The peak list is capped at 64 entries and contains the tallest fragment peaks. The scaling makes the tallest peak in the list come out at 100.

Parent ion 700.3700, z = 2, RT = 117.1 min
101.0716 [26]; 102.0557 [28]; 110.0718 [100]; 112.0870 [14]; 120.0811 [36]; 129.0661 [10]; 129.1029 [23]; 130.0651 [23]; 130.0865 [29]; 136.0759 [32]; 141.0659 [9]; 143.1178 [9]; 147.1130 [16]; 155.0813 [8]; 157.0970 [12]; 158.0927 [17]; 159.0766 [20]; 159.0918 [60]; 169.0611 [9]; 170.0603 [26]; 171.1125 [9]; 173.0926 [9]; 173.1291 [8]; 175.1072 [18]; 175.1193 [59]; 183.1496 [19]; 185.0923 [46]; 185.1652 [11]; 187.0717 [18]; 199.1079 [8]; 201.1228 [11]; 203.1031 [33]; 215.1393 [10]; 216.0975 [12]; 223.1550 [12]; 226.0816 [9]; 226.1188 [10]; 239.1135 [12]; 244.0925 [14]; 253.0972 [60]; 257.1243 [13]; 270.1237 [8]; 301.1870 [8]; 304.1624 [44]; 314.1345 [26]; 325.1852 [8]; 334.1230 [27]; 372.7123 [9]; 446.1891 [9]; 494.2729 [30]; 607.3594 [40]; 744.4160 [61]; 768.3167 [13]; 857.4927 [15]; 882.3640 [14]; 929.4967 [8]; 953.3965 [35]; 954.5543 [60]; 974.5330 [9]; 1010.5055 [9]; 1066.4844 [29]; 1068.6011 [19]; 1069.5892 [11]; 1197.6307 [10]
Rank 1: TTENPIHITAFR (very high, 99%)
Modified residues: none; Formula: C62H98N18O19; Theoretical neutral mass: 1398.7256 Da; Mass error: -0.1 ppm; Share of listed intensity explained: 50%; Taxon: Bordetella bronchiseptica
Labelled peaks: immonium E at 102.0557; immonium H at 110.0718; immonium R-17 at 112.0870; immonium F at 120.0811; int(TA-18) at 155.0813; y1-17 at 158.0927; int(TA) at 173.0926; a2 at 175.1072; y1 at 175.1193; b2-18 at 185.0923; b2 at 203.1031; int(IT) at 215.1393; int(EN-28) at 216.0975; int(EN-18) at 226.0816; int(EN) at 244.0925; b3-18 at 314.1345; int(NPI) at 325.1852; y6^2+ at 372.7123; b4 at 446.1891; y4 at 494.2729; y5 at 607.3594; y6 at 744.4160; y7 at 857.4927; y8 at 954.5543; y9 at 1068.6011; y10 at 1197.6307

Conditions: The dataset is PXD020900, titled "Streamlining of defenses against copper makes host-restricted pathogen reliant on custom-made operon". Sample origin: Bordetella bronchiseptica. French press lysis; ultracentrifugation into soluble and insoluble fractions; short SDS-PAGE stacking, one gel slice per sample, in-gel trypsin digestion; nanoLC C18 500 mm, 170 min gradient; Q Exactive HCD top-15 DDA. Conditions of this sample: material: cells; medium: Stainer-Scholte medium. Proteins were subjected to digestion with trypsin. Tandem mass spectra were obtained on Q Exactive.